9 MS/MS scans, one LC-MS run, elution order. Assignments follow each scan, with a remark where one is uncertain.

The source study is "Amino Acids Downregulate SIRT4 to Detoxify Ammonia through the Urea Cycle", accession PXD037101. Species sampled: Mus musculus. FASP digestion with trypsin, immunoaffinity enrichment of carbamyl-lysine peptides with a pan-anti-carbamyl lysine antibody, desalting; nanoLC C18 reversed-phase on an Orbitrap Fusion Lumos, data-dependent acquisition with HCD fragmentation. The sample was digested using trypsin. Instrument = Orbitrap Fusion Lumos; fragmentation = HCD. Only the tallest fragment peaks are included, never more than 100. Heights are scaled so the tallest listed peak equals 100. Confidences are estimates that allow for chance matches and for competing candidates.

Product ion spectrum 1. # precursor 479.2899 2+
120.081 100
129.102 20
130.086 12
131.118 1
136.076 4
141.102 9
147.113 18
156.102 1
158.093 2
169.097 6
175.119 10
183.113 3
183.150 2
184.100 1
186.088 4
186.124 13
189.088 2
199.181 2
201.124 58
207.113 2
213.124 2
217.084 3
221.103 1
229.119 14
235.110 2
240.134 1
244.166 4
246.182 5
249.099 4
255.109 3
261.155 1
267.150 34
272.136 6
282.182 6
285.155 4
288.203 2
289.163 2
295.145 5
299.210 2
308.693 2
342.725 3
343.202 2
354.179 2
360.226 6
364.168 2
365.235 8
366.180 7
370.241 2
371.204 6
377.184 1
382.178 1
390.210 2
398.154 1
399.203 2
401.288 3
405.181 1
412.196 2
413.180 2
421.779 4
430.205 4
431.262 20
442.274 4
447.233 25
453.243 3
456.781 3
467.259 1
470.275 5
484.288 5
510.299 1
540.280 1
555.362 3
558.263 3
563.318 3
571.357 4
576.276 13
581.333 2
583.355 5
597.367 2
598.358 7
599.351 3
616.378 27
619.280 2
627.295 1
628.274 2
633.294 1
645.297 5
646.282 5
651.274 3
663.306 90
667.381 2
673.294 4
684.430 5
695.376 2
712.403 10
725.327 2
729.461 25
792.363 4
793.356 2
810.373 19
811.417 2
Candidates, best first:
1) DLLK[Carbamidomethyl]ANVK (prob. 0.75)
Fragment assignments: a2+ = 201.12 | y5+ = 616.38 | y6+ = 729.46 | y1-H2O+ = 129.10 | y4+ = 431.26 | y1+ = 147.11 | b2+ = 229.12 | y1-NH3+ = 130.09 | b6+ = 712.40 | y6++ = 365.24 | b5+ = 598.36 | y3+ = 360.23 | internal K[Carbamidomethyl]AN = 371.20 | internal K[Carbamidomethyl]ANV = 470.28 | internal LK[Carbamidomethyl]AN = 484.29 | y2+ = 246.18 | y7++ = 421.78 | internal ANV = 285.16 | y5-NH3+ = 599.35 | y5++ = 308.69 | b5-NH3+ = 581.33 | y3-NH3+ = 343.20 | b6-NH3+ = 695.38

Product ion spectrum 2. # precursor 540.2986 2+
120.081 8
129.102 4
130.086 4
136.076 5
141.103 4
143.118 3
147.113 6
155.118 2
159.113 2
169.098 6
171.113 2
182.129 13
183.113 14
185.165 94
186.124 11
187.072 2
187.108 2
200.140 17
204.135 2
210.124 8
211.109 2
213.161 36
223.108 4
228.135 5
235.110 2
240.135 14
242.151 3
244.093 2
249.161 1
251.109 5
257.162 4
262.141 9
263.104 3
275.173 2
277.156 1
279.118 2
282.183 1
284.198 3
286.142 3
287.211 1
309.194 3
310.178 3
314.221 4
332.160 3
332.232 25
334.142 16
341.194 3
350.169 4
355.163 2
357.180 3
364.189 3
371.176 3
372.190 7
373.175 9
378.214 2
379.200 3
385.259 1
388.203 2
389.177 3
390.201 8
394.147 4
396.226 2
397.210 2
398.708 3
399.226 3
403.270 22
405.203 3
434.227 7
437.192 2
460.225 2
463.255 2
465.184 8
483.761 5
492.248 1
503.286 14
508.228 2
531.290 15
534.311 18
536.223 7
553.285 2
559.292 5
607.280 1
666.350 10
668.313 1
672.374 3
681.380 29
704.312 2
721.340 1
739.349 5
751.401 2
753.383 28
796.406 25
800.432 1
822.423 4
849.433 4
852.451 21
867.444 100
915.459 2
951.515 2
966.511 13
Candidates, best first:
1) LVADFMAK[Carbamidomethyl]K (prob. 0.70)
Fragment assignments: y7+ = 867.44 | a2+ = 185.17 | b2+ = 213.16 | y5+ = 681.38 | y6+ = 796.41 | y2+ = 332.23 | y3+ = 403.27 | y4+ = 534.31 | internal ADF = 334.14 | y8+ = 966.51 | immonium F = 120.08 | internal ADFM = 465.18 | y7++ = 434.23 | y1+ = 147.11 | y8++ = 483.76 | y1-H2O+ = 129.10 | y7-H2O+ = 849.43 | internal AK[Carbamidomethyl] = 257.16 | y1-NH3+ = 130.09 | internal DFM = 394.15 | y2-H2O+ = 314.22 | internal VAD = 286.14 | internal DF = 263.10 | y5++ = 341.19 | b3+ = 284.20 | internal VA-CO = 143.12 | b4+ = 399.23 | y6++ = 398.71 | internal VA = 171.11 | internal FM = 279.12 | internal DF-CO = 235.11 | internal AD = 187.07 | internal MAK[Carbamidomethyl] = 388.20 | y3-H2O+ = 385.26

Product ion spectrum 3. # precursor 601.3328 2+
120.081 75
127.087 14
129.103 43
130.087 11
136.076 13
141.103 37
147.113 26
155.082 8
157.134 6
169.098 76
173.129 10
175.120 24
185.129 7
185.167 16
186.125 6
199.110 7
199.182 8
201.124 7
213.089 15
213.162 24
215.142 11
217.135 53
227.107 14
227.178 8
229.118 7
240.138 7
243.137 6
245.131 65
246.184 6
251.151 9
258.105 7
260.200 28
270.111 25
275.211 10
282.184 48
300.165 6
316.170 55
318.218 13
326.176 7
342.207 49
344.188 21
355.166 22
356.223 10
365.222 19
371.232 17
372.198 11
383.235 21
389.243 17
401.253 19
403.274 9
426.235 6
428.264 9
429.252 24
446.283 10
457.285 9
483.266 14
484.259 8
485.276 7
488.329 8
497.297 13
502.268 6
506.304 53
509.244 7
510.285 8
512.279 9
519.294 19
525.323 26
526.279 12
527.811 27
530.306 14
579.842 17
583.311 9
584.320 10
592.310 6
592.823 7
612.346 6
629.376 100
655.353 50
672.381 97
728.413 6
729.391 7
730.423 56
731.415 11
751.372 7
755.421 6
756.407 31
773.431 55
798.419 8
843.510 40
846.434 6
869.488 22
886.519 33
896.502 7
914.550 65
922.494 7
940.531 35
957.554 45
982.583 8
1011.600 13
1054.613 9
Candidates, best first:
1) FPALTPEQK[Carbamyl]K (prob. 0.85)
Error: +0.6 ppm | Cleavages seen: 8 of 9
Fragment assignments: y5+ = 672.38 | immonium F = 120.08 | b2+ = 245.13 | b3+ = 316.17 | y6+ = 773.43 | a2+ = 217.14 | y5-NH3+ = 655.35 | internal PAL = 282.18 | y8+ = 957.55 | y1-H2O+ = 129.10 | y8-NH3+ = 940.53 | y7+ = 886.52 | b7+ = 756.41 | y9++ = 527.81 | y1+ = 147.11 | b4+ = 429.25 | y7-NH3+ = 869.49 | internal PEQ = 355.17 | internal PALT = 383.24 | y9-NH3++ = 519.29 | b5+ = 530.31 | y2+ = 318.22 | y1-NH3+ = 130.09 | y3+ = 446.28 | y3-H2O+ = 428.26 | y9+ = 1054.61 | b5-H2O+ = 512.28 | p-NH3++ = 592.82 | y6-H2O+ = 755.42 | a7+ = 728.41

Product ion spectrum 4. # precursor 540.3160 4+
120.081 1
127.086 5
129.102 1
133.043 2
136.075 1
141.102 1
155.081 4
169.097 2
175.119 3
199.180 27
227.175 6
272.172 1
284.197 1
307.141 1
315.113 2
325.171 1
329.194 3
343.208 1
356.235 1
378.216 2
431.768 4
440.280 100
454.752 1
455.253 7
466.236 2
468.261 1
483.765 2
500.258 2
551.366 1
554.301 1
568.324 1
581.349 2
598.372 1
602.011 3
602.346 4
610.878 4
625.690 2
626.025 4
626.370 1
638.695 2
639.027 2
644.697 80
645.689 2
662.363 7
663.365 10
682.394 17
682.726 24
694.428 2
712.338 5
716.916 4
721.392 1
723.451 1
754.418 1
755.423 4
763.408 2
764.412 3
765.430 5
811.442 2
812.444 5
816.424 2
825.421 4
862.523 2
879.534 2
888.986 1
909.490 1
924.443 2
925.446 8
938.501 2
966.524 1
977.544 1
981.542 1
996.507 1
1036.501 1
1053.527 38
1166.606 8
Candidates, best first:
1) IIGATNRPDIIDPAILRPGR (prob. 0.99)
Error: -1.5 ppm | Cleavages seen: 11 of 19 | Peptide ends: one end was not made by the enzyme
Fragment assignments: y8++ = 440.28 | y18+++ = 644.70 | a2+ = 199.18 | y19+++ iso1 = 682.73 | y19+++ = 682.39 | b2+ = 227.18 | internal PG-CO = 127.09 | y13++ = 716.92 | internal PG = 155.08 | y16+++ iso1 = 602.35 | y11++ = 610.88 | y8-NH3++ = 431.77 | y17+++ iso1 = 626.03 | y16+++ = 602.01 | y3+ = 329.19 | y1+ = 175.12 | y5-NH3+ = 581.35 | y17+++ = 625.69 | y8-NH3+ = 862.52 | internal PA = 169.10 | b9+ = 938.50 | y15+++ = 568.32 | b3+ = 284.20 | internal PA-CO = 141.10 | y6++ = 356.24 | y9-NH3+ = 977.54 | internal PAILR = 551.37

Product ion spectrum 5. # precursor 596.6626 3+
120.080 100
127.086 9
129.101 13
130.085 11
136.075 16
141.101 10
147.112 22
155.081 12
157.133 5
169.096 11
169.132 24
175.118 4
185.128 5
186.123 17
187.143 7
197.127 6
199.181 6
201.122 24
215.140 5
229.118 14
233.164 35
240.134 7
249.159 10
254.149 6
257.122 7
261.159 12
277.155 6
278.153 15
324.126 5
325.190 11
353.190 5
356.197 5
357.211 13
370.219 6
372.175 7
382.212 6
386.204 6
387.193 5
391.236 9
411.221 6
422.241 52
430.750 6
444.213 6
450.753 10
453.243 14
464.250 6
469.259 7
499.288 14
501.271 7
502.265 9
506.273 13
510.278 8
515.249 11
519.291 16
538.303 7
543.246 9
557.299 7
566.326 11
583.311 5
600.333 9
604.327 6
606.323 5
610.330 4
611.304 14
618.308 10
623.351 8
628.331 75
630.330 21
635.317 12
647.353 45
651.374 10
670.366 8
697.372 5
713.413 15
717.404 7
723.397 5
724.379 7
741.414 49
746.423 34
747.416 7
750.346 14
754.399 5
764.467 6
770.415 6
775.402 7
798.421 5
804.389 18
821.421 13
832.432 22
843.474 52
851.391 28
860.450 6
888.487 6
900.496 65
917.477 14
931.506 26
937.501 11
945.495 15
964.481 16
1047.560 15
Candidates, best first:
1) IAK[Carbamidomethyl]EEIFGPVQQIMK (prob. 0.70)
Fragment assignments: immonium F = 120.08 | b5+ = 628.33 | y8+ = 900.50 | y7+ = 843.47 | y7++ = 422.24 | b6+ = 741.41 | y5+ = 647.35 | internal IF-CO = 233.16 | y6+ = 746.42 | internal PV-CO = 169.13 | y1+ = 147.11 | y5-NH3+ = 630.33 | y4+ = 519.29 | y2+ = 278.15 | y9+ = 1047.56 | b8+ = 945.50 | a6+ = 713.41 | b5-NH3+ = 611.30 | internal PVQQ = 453.24 | b4+ = 499.29 | y1-H2O+ = 129.10 | internal GP = 155.08 | internal IF = 261.16 | y1-NH3+ = 130.09 | internal PVQQI = 566.33 | y8++ = 450.75 | a5+ = 600.33 | internal GP-CO = 127.09 | y4-NH3+ = 502.27 | y3+ = 391.24 | internal QQ = 257.12 | b6-NH3+ = 724.38 | internal EEI = 372.18 | internal AK[Carbamidomethyl]E = 386.20 | b7+ = 888.49 | internal PV = 197.13 | internal GPV = 254.15 | b8-H2O++ = 464.25 | internal PVQQIM = 697.37 | a2+ = 157.13 | b6-H2O+ = 723.40 | b2+ = 185.13

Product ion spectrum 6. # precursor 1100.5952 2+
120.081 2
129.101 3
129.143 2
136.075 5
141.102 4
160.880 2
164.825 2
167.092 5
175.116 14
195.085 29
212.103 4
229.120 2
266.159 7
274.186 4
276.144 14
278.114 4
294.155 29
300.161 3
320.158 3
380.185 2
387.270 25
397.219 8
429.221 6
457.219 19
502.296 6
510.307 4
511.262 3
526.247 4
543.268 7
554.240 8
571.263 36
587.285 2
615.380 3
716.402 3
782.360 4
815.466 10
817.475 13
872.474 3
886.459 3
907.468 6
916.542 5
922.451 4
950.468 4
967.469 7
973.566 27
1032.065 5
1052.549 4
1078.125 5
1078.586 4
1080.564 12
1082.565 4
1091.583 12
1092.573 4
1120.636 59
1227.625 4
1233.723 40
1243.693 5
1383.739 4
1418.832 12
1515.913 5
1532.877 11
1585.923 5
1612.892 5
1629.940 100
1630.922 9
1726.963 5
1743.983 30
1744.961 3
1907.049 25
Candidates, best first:
1) HGVYNPNK[Carbamidomethyl]IFGVTTLDIVR (prob. 0.90)
Error: -1.9 ppm | Cleavages seen: 17 of 18
Fragment assignments: y14+ = 1629.94 | y10+ = 1120.64 | y11+ = 1233.72 | b5+ = 571.26 | y15+ = 1743.98 | b2+ = 195.09 | b3+ = 294.16 | y9+ = 973.57 | y16+ = 1907.05 | y3+ = 387.27 | b4+ = 457.22 | y1+ = 175.12 | b3-H2O+ = 276.14 | y7+ = 817.48 | b9+ = 1080.56 | p-H2O++ = 1091.58 | y12+ = 1418.83 | y13+ = 1532.88 | y14++ = 815.47 | internal PNK[Carbamidomethyl] = 397.22 | b5-NH3+ = 554.24 | a5+ = 543.27 | b8+ = 967.47 | a3+ = 266.16 | a4+ = 429.22 | b16++ = 907.47 | y4+ = 502.30 | immonium Y = 136.08 | y15-NH3+ = 1726.96 | y14-NH3+ = 1612.89 | y8+ = 916.54 | y18++ = 1032.07 | a2+ = 167.09 | internal YN = 278.11 | internal NP = 212.10 | b7+ = 782.36 | b10+ = 1227.63 | y2+ = 274.19 | y5+ = 615.38 | internal NPNK[Carbamidomethyl] = 511.26 | internal GVY = 320.16 | internal LD = 229.12 | immonium F = 120.08

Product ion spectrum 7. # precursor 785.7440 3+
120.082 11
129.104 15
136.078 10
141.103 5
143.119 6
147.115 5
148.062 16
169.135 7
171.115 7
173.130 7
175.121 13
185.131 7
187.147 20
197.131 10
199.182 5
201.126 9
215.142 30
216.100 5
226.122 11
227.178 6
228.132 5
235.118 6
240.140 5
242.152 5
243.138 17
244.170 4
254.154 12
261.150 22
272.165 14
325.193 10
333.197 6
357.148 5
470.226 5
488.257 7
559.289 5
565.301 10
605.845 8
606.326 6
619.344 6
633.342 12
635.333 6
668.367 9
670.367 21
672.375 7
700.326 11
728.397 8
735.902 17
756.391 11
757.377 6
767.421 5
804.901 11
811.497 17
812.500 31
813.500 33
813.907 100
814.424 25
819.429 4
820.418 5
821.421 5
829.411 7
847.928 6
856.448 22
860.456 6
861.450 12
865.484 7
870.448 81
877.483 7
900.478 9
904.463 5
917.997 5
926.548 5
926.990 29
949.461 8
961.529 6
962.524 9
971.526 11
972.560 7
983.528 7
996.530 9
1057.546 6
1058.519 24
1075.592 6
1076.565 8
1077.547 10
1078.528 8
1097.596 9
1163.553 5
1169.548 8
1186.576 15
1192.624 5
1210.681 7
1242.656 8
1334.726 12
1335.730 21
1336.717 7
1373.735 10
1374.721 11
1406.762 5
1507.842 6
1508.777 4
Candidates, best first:
1) KVHVTK[Carbamidomethyl]DMTLEGDDLILEIE (prob. 0.55)
2) KVH[Carbamidomethyl]VTKDMTLEGDDLILEIE (prob. 0.10)
Fragment assignments for the leading candidate: b14++ = 813.91 | b15++ = 870.45 | b16++ = 926.99 | y2+ = 261.15 | b11++ = 670.37 | y2-H2O+ = 243.14 | y1+ = 148.06 | b15-H2O++ = 861.45 | b14-H2O++ = 804.90 | b13++ = 756.39 | b9+ = 1097.60 | b8+ = 996.53 | b10++ = 605.85 | b10+ = 1210.68 | b17++ = 983.53 | b16-H2O++ = 918.00

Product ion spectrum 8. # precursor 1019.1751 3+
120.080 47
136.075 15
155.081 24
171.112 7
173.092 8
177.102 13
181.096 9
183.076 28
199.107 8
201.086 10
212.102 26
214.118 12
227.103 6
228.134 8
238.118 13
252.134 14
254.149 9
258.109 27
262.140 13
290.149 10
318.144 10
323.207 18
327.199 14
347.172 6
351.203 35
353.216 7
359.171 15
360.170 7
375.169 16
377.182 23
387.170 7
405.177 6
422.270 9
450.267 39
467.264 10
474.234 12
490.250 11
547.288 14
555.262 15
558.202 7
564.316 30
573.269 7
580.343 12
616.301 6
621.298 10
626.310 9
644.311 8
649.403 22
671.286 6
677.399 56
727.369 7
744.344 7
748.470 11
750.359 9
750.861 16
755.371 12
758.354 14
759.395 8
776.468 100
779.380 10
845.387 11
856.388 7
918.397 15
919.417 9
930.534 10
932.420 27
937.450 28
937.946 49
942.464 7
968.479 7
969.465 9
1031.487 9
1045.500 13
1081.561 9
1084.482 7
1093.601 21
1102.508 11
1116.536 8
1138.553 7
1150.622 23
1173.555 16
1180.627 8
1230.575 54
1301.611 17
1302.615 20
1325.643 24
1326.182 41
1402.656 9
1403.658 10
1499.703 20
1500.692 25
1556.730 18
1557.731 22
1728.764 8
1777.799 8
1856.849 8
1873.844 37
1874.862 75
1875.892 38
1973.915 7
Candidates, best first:
1) EAGFPPGVVNIVPGYGPTAGGAISSHMDIDK as its M+2 isotope (prob. 0.99)
Cleavages seen: 21 of 30
Fragment assignments: y19+ iso1 = 1874.86 | y12+ = 1230.58 | y19++ iso1 = 937.95 | immonium F = 120.08 | internal PPGVV = 450.27 | y19+ = 1873.84 | internal PPGV = 351.20 | internal PPGVVN = 564.32 | y19++ = 937.45 | b2-H2O+ = 183.08 | b3+ = 258.11 | y8+ = 932.42 | a4+ = 377.18 | y16+ iso1 = 1557.73 | y15+ = 1499.70 | y13+ iso1 = 1302.62 | y16+ = 1556.73 | y13+ = 1301.61 | y15++ iso1 = 750.86 | y11+ = 1173.56 | internal PGYG = 375.17 | immonium Y = 136.08 | y6+ = 758.35 | internal VNI = 327.20 | internal PPG = 252.13 | y2+ = 262.14 | y9+ = 1045.50 | internal PGVVNI = 580.34 | b8+ = 755.37 | y7+ = 845.39 | y4+ = 490.25 | y5+ = 621.30 | b2+ = 201.09 | y14+ iso1 = 1403.66 | internal PGY = 318.14 | internal PGVVN = 467.26 | internal PGV = 254.15 | y14+ = 1402.66 | b11+ = 1081.56 | y15++ = 750.36 | b12+ = 1180.63 | a2+ = 173.09 | y10+ = 1116.54 | y19-NH3+ = 1856.85 | b10+ = 968.48 | internal PGVV = 353.22 | internal PGYGPT = 573.27 | b4-H2O+ = 387.17 | b4+ = 405.18

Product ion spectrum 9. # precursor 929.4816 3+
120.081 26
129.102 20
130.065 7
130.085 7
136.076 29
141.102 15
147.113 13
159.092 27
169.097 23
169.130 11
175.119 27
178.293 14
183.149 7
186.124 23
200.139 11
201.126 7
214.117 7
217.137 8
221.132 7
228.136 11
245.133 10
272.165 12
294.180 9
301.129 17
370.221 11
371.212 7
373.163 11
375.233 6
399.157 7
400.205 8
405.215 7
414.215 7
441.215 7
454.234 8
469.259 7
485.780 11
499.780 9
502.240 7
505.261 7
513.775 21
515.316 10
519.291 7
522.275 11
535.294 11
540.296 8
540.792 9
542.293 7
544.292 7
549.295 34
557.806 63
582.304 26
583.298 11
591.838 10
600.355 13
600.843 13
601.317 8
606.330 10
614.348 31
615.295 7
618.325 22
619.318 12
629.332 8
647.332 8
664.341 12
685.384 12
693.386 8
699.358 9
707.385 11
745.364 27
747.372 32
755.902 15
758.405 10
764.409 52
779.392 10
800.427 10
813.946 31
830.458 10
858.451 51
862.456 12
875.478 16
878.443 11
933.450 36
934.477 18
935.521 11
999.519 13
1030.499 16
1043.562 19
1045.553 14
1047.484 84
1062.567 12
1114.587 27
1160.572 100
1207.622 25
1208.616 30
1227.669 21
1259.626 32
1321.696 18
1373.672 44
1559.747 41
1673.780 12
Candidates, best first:
1) NVRPDYLK[Carbamidomethyl]AIWNVINWENVTER (prob. 0.90)
Error: -2.5 ppm | Cleavages seen: 17 of 21
Fragment assignments: y9+ = 1160.57 | y8+ = 1047.48 | b9++ = 557.81 | b12++ = 764.41 | b7+ = 858.45 | y11+ = 1373.67 | y12+ = 1559.75 | y7+ = 933.45 | b9-NH3++ = 549.30 | y6+ = 747.37 | y10+ = 1259.63 | b10++ = 614.35 | b13++ = 813.95 | immonium Y = 136.08 | y1+ = 175.12 | b9+ = 1114.59 | b6+ = 745.36 | immonium W = 159.09 | b5+ = 582.30 | a2+ = 186.12 | y5+ = 618.33 | b10+ = 1227.67 | b8-NH3++ = 513.78 | b8+ = 1043.56 | internal WN = 301.13 | b12-NH3++ = 755.90 | b3+ = 370.22 | internal IN = 228.14 | b11++ = 707.39 | b8++ = 522.28 | internal IN-CO = 200.14 | a7+ = 830.46 | internal VT = 201.13 | internal IWN = 414.22 | b2+ = 214.12 | y3+ = 405.22